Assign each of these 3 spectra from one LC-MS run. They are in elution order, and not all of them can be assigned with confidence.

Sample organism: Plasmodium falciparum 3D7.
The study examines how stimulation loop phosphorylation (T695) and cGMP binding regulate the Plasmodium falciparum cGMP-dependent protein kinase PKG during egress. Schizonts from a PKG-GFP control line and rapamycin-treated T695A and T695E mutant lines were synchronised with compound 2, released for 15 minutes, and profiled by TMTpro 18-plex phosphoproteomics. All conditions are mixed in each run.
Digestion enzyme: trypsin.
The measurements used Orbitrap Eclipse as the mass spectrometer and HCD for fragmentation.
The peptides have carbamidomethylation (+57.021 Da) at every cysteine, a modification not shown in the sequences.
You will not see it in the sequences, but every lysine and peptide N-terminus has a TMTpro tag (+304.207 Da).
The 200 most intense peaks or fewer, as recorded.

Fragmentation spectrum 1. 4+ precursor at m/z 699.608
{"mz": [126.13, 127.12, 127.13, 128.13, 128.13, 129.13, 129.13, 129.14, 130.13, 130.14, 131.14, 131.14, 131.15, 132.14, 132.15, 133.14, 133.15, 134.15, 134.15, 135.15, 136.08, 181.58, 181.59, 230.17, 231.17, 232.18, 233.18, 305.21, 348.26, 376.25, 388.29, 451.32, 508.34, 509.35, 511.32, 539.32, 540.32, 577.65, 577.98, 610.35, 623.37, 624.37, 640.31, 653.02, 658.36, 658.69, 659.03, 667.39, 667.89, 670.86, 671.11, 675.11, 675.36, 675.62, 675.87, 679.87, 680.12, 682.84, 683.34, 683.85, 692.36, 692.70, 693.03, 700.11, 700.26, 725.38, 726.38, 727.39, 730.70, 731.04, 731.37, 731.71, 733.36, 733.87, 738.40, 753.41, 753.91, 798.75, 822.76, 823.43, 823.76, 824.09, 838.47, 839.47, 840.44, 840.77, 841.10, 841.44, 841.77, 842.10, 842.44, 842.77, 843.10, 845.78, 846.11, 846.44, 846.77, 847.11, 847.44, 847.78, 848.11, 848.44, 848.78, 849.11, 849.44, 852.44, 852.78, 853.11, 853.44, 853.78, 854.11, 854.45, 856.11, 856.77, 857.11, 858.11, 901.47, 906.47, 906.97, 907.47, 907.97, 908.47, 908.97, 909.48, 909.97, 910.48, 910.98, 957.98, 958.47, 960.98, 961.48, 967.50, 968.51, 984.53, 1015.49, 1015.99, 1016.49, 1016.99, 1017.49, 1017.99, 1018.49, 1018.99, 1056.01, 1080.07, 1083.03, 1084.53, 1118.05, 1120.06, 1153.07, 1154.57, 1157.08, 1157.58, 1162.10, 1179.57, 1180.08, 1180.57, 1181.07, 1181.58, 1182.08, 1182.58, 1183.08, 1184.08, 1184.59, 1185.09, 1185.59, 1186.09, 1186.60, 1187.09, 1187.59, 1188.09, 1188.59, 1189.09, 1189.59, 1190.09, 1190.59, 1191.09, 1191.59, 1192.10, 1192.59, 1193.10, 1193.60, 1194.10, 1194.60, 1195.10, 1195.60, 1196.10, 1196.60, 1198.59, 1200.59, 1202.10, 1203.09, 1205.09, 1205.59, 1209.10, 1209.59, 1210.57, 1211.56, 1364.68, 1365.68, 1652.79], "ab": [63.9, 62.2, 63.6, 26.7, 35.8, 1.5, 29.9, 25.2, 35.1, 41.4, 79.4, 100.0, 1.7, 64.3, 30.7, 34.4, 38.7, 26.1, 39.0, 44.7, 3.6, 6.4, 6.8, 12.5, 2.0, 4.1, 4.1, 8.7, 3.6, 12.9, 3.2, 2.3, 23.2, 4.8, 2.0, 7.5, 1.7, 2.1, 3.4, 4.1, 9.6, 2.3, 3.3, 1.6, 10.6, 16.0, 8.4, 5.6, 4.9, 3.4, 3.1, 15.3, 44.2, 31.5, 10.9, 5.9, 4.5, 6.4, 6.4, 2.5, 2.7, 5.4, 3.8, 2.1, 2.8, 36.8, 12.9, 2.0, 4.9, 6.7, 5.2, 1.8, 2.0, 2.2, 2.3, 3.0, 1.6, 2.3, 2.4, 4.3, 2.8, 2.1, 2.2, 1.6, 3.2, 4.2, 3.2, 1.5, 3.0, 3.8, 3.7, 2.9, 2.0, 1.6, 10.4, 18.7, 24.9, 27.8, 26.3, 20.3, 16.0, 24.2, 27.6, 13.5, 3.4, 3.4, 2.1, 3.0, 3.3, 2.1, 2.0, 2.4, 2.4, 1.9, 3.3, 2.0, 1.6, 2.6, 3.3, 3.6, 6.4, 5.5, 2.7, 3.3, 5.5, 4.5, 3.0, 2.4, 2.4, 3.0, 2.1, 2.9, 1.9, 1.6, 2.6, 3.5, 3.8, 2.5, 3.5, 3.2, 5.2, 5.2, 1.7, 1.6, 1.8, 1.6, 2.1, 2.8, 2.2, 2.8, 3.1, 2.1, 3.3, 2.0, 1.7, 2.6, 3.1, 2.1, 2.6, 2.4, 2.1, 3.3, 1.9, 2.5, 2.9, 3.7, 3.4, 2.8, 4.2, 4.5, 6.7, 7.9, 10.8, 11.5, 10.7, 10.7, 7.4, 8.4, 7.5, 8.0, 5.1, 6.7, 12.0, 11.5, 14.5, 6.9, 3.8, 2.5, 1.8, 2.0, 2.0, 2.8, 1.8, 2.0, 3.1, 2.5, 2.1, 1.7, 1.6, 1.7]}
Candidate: AYADIES[Phospho]RGDYKDDGK
Confidence: 0.99
Explained intensity: 60%
Order not fixed by the main ion series: S7-R8, G9-D10, Y11-K12
Identified fragments: y1 (451.32), y2 (508.34), y3 (623.37), y4 (738.40), y6++ (667.39), y8++ (753.41), b1 (376.25), b2 (539.32), b3 (610.35), b4 (725.38), b5 (838.47), b6 (967.50), y13-H2O++ (1084.53), y14-H3PO4++ (1080.07), y14-H2O++ (1120.06), b10-H3PO4 (1364.68), b10-H3PO4++ (682.84), a1 (348.26), a2 (511.32), precursor-H3PO4++++ (675.11), imm(Y) (136.08), cleaved tag (305.21), reporter ion (126.13), reporter ion (127.12), reporter ion (127.13), reporter ion (128.13), reporter ion (128.13), reporter ion (129.13), reporter ion (129.13), reporter ion (129.14), reporter ion (130.13), reporter ion (130.14), reporter ion (131.14), reporter ion (131.14), reporter ion (131.15), reporter ion (132.14), reporter ion (132.15), reporter ion (133.14), reporter ion (133.15), reporter ion (134.15), reporter ion (134.15), reporter ion (135.15), y2 iso1 (509.35), b2 iso1 (540.32), y3 iso1 (624.37), y6++ iso1 (667.89), precursor-H3PO4++++ iso1 (675.36), precursor-H3PO4++++ iso2 (675.62), precursor-H3PO4++++ iso3 (675.87), b10-H3PO4++ iso1 (683.34), b10-H3PO4++ iso2 (683.85), b4 iso1 (726.38), b4 iso2 (727.39), y8++ iso1 (753.91), b5 iso1 (839.47), b6 iso1 (968.51), b10-H3PO4 iso1 (1365.68)

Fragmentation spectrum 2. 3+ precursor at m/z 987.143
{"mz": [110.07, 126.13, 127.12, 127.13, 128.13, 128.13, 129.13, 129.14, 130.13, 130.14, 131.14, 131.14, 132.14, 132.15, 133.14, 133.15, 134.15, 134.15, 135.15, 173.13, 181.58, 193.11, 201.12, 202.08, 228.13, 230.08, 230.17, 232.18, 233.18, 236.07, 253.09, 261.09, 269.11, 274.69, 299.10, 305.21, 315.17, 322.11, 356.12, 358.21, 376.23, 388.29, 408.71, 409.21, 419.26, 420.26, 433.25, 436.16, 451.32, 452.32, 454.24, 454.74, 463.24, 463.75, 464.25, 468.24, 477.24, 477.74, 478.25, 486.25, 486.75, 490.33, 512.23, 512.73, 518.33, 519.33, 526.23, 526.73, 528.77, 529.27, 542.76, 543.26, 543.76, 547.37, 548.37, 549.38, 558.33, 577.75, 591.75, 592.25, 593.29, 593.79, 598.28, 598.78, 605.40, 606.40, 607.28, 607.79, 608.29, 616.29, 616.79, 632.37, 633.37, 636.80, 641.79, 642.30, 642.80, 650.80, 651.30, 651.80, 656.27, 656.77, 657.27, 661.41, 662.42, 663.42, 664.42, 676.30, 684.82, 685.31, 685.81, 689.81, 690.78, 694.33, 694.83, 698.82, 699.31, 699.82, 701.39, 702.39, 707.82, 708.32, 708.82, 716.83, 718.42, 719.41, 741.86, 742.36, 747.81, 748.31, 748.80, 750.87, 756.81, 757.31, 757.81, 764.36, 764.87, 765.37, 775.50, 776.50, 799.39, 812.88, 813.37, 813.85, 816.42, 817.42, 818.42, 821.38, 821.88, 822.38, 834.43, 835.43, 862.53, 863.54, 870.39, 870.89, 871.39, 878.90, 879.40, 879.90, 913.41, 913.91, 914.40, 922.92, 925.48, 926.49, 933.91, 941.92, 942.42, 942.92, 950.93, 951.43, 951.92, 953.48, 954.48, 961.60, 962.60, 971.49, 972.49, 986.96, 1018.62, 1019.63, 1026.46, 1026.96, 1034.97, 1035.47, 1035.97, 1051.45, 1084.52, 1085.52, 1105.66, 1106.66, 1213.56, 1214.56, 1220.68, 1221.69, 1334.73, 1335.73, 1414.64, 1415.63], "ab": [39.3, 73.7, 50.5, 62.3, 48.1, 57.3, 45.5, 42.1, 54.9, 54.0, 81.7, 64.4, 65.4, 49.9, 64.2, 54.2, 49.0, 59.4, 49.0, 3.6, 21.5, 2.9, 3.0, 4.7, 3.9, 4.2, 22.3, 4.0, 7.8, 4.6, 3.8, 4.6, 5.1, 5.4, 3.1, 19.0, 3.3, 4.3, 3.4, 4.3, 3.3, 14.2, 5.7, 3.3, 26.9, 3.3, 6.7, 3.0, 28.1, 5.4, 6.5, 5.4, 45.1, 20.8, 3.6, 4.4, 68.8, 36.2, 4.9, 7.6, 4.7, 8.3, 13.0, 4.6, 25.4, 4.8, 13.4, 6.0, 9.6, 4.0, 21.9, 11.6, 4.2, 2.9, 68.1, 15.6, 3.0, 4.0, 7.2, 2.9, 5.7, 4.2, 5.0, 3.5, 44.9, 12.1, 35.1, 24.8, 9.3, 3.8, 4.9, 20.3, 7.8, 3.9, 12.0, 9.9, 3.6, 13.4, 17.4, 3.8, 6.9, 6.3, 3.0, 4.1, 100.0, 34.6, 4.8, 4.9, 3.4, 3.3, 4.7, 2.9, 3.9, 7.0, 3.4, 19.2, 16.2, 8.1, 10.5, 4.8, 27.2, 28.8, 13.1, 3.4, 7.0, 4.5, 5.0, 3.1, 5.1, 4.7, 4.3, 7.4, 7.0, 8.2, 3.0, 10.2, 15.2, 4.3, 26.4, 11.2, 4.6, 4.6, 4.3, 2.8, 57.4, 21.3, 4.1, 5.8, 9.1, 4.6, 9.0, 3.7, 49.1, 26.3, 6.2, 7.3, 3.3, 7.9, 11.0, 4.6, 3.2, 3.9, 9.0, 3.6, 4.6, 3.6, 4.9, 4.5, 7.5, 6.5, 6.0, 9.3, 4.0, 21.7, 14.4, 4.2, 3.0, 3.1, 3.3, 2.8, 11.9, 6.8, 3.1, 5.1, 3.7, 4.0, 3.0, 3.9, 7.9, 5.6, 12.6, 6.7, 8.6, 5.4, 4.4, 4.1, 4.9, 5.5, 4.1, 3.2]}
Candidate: NVNS[Phospho]DHMESNINDSGVSLGGPK
Confidence: 0.99
Explained intensity: 82%
Order not fixed by the main ion series: S4-D5, S9-N10
Identified fragments: y1 (451.32), y2 (548.37), y2++ (274.69), y3 (605.40), y4 (662.42), y5 (775.50), y6 (862.53), y7 (961.60), y8 (1018.62), y9 (1105.66), y10 (1220.68), y11 (1334.73), b1 (419.26), b2 (518.33), b3 (632.37), b5 (914.40), b6 (1051.45), b6++ (526.23), b7++ (591.75), b8++ (656.27), b10++ (756.81), b4-H3PO4 (701.39), b5-H3PO4 (816.42), b6-H3PO4 (953.48), b6-H3PO4++ (477.24), b7-H3PO4 (1084.52), b7-H3PO4++ (542.76), b8-H3PO4 (1213.56), b8-H3PO4++ (607.28), b9-H3PO4++ (650.80), b9-H2O++ (690.78), b10-H3PO4 (1414.64), b10-H3PO4++ (707.82), b10-H2O++ (747.81), b11-H3PO4++ (764.36), b12-H3PO4++ (821.38), b13-H3PO4++ (878.90), b15-H3PO4++ (950.93), a2 (490.33), internal SL-CO (173.13), internal SL (201.12), internal SN (202.08), internal NI (228.13), internal ND (230.08), internal DH (253.09), internal ME (261.09), internal HM (269.11), internal SNI (315.17), imm(H) (110.07), cleaved tag (305.21), reporter ion (126.13), reporter ion (127.12), reporter ion (127.13), reporter ion (128.13), reporter ion (128.13), reporter ion (129.13), reporter ion (129.14), reporter ion (130.13), reporter ion (130.14), reporter ion (131.14), reporter ion (131.14), reporter ion (132.14), reporter ion (132.15), reporter ion (133.14), reporter ion (133.15), reporter ion (134.15), reporter ion (134.15), reporter ion (135.15), b1 iso1 (420.26), y1 iso1 (452.32), b6-H3PO4++ iso1 (477.74), b6-H3PO4++ iso2 (478.25), b2 iso1 (519.33), b6++ iso1 (526.73), b7-H3PO4++ iso1 (543.26), b7-H3PO4++ iso2 (543.76), y2 iso1 (549.38), b7++ iso1 (592.25), y3 iso1 (606.40), b8-H3PO4++ iso1 (607.79), b8-H3PO4++ iso2 (608.29), b3 iso1 (633.37), b9-H3PO4++ iso1 (651.30), b9-H3PO4++ iso2 (651.80), b8++ iso1 (656.77), b8++ iso2 (657.27), y4 iso1 (663.42), y4 iso2 (664.42), b4-H3PO4 iso1 (702.39), b10-H3PO4++ iso1 (708.32), b10-H3PO4++ iso2 (708.82), b10-H2O++ iso1 (748.31), b10-H2O++ iso2 (748.80), b10++ iso1 (757.31), b10++ iso2 (757.81), b11-H3PO4++ iso1 (764.87), b11-H3PO4++ iso2 (765.37), y5 iso1 (776.50), b5-H3PO4 iso1 (817.42), b5-H3PO4 iso2 (818.42), b12-H3PO4++ iso1 (821.88), b12-H3PO4++ iso2 (822.38), y6 iso1 (863.54), b13-H3PO4++ iso1 (879.40), b13-H3PO4++ iso2 (879.90), b15-H3PO4++ iso1 (951.43), b15-H3PO4++ iso2 (951.92), b6-H3PO4 iso1 (954.48), y7 iso1 (962.60), y8 iso1 (1019.63), b7-H3PO4 iso1 (1085.52), y9 iso1 (1106.66), b8-H3PO4 iso1 (1214.56), y10 iso1 (1221.69), y11 iso1 (1335.73), b10-H3PO4 iso1 (1415.63)

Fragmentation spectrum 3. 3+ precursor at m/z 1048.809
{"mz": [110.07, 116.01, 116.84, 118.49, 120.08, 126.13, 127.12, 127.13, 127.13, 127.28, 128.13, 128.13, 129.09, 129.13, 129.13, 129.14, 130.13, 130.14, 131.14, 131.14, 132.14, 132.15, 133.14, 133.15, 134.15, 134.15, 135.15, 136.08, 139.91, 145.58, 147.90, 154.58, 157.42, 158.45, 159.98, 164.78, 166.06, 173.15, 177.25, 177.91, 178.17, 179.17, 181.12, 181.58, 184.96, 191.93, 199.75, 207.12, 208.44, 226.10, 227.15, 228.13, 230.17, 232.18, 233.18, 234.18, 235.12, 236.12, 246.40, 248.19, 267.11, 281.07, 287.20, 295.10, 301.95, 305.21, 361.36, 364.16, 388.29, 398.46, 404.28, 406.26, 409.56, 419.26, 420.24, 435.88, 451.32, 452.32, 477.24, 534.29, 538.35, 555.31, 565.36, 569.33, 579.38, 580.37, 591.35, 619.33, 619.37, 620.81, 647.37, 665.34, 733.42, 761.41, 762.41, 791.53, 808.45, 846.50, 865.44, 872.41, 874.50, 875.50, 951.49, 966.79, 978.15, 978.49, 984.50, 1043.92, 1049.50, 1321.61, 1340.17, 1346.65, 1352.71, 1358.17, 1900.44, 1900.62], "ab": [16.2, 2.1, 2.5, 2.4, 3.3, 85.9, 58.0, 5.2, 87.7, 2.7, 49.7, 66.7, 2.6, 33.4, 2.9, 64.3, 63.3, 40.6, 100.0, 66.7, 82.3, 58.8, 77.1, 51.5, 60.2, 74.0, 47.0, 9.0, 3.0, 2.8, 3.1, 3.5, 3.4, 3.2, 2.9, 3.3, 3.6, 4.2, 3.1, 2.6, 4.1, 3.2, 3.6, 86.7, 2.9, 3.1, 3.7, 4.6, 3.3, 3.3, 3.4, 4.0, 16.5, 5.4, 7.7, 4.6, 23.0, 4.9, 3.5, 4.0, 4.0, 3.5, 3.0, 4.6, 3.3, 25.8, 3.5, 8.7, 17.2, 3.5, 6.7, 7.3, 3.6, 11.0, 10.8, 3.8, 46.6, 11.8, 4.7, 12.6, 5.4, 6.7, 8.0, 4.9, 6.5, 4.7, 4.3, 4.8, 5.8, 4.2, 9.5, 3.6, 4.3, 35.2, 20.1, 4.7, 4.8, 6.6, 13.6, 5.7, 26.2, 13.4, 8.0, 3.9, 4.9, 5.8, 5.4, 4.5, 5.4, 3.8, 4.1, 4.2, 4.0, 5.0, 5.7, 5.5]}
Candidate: DNINIPHEIS[Phospho]NS[Phospho]NSSSYNNEK
Confidence: 0.25
Lower-ranked matches: DNINIPHEISNSNSS[Phospho]S[Phospho]YNNEK (0.05); DNINIPHEISNSNS[Phospho]SS[Phospho]YNNEK (0.05); DNINIPHEISNSNS[Phospho]S[Phospho]SYNNEK (0.05); another sequence or form (0.60)
The peaks do not settle the modification site.
Identified fragments, taking the likeliest candidate: y1 (451.32), y2 (580.37), y4 (808.45), y9 (1346.65), b1 (420.24), b2 (534.29), b3 (647.37), b4 (761.41), b5 (874.50), b8++ (619.33), a3 (619.37), a4 (733.42), a5 (846.50), internal PHE (364.16), internal IPHE (477.24), imm(H) (110.07), imm(Y) (136.08), cleaved tag (305.21), reporter ion (126.13), reporter ion (127.12), reporter ion (127.13), reporter ion (127.13), reporter ion (128.13), reporter ion (128.13), reporter ion (129.13), reporter ion (129.13), reporter ion (129.14), reporter ion (130.13), reporter ion (130.14), reporter ion (131.14), reporter ion (131.14), reporter ion (132.14), reporter ion (132.15), reporter ion (133.14), reporter ion (133.15), reporter ion (134.15), reporter ion (134.15), reporter ion (135.15), y1 iso1 (452.32), b4 iso1 (762.41), b5 iso1 (875.50)